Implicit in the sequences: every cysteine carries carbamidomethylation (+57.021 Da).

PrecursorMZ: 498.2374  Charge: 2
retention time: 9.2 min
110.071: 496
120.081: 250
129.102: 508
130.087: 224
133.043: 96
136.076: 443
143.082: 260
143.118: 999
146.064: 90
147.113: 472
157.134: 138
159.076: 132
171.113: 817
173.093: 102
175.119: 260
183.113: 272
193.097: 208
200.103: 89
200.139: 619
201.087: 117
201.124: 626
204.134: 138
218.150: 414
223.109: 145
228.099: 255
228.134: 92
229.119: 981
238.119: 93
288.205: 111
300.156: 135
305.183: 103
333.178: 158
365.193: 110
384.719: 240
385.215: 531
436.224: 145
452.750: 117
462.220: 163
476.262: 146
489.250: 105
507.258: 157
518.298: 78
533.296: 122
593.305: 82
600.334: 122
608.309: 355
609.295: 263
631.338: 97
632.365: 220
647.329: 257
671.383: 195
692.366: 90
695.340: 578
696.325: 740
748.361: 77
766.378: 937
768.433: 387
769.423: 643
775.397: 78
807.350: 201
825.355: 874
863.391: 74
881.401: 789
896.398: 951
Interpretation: VAESFEDAK (confidence 99%)
Modified residues: none; Formula: C43H66N10O17; Theoretical neutral mass: 994.4607 Da; Precursor mass error: -0.5 ppm; Matched intensity: 43%; Bond coverage: 8 of 8; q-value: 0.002; Peptide ends: one end was not made by the enzyme; Stretches of unproven order: none
Fragment annotation:
120.081	F immonium
129.102	y1-H2O
130.087	y1-NH3
143.118	a2
147.113	y1
171.113	b2
200.139	y2-H2O
201.124	y2-NH3
218.150	y2
300.156	b3
333.178	y3
462.220	y4
609.295	y5
696.325	y6
807.350	y7-H2O
825.355	y7
896.398	y8

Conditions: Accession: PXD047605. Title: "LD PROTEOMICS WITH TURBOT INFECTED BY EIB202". organism=Scophthalmus maximus. Conditions of this sample: material: liver lipid droplets; time: 48 hours post-injection; treatment: PBS injection (control). Enzymatic digestion was performed using trypsin. Measured on Q Exactive HF (HCD).